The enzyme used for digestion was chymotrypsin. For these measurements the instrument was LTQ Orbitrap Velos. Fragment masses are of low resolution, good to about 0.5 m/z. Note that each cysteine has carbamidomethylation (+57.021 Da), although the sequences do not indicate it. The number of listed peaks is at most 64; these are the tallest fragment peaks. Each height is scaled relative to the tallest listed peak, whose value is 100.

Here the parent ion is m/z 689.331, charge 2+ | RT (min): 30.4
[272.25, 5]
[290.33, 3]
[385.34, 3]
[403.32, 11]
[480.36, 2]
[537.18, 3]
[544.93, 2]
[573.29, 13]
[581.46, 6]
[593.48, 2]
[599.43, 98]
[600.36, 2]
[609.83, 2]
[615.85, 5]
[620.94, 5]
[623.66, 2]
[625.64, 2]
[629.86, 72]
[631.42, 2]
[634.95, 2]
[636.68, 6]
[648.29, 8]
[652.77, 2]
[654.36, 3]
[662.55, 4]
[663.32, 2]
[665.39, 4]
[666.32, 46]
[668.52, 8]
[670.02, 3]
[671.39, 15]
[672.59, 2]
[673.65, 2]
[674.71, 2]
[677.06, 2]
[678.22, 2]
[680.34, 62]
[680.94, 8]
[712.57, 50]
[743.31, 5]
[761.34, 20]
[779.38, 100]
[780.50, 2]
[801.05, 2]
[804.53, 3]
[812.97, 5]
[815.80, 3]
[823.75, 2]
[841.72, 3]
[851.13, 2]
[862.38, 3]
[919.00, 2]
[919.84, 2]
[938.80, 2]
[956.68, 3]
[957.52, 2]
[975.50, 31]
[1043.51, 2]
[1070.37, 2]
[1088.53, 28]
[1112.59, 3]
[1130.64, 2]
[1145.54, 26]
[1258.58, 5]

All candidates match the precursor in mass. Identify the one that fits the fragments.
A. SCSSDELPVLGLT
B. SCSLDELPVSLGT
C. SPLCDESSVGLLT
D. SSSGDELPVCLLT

Candidate A. Matching the b and y ions to the spectrum gives 15 for A, 7 for B, 5 for C and 3 for D.

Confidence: 99%
Peaks accounted for:
* 290.33 = y3
* 403.32 = y4
* 599.43 = y6
* 712.57 = y7
* 956.68 = y9
* 537.18 = b5
* 666.32 = b6
* 779.38 = b7
* 975.50 = b9
* 1088.53 = b10
* 1145.54 = b11
* 1258.58 = b12
* 272.25 = y3-H2O
* 385.34 = y4-H2O
* 581.46 = y6-H2O
* 1112.59 = y11-H2O
* 648.29 = b6-H2O
* 761.34 = b7-H2O
* 680.34 = parent-H2O 2+
* 600.36 = y6 isotope
* 780.50 = b7 isotope